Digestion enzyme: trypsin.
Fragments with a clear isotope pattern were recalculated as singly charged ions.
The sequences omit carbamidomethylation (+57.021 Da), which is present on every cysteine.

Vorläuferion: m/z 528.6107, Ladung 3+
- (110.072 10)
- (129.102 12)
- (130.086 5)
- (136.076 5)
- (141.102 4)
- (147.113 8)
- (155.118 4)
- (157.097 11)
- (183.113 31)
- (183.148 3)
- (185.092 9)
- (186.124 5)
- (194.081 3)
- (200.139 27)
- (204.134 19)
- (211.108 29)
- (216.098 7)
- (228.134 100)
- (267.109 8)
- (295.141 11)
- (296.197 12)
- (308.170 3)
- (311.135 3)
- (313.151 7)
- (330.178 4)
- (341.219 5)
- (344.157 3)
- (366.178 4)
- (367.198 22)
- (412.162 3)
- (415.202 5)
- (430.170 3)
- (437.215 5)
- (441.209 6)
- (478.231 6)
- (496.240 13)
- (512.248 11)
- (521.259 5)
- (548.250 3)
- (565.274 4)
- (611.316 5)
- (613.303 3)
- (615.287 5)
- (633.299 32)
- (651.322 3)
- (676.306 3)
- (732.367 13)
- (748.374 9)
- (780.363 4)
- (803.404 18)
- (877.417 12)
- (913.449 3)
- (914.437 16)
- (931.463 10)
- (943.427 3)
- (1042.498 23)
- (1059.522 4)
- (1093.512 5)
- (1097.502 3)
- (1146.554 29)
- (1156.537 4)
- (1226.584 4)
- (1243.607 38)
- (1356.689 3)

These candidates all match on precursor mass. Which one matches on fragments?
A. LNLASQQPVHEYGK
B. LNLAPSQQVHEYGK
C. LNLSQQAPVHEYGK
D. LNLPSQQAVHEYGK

Final answer: D, LNLPSQQAVHEYGK. In terms of matched b and y ions, the counts are 10 for A, 10 for B, 10 for C and 14 for D.

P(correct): 99%
Identified fragments:
228.134,b2
1243.607,y11
633.299,y5
1146.554,y10
211.108,b2-NH3
200.139,a2
1042.498,y9-NH3
367.198,y3
204.134,y2
803.404,y7
914.437,y8-NH3
496.240,y4
732.367,y6
129.102,y1-H2O
512.248,int. PSQQA
295.141,int. PSQ-H2O
157.097,int. PS-CO
931.463,y8
110.072,H immonium
185.092,int. PS
147.113,y1
267.109,int. HE
216.098,int. SQ
313.151,int. PSQ
478.231,y4-H2O
441.209,int. PSQQ
136.076,Y immonium
130.086,y1-NH3
341.219,b3
186.124,y2-H2O
521.259,y9-H2O++
615.287,y5-H2O
611.316,int. PSQQAV
437.215,int. AVHE
1226.584,y11-NH3
366.178,int. VHE
1059.522,y9
565.274,y10-NH3++
308.170,int. AVH
1356.689,y12
412.162,int. HEY-H2O
430.170,int. HEY
613.303,y11-H2O++
344.157,int. SQQ
913.449,y8-H2O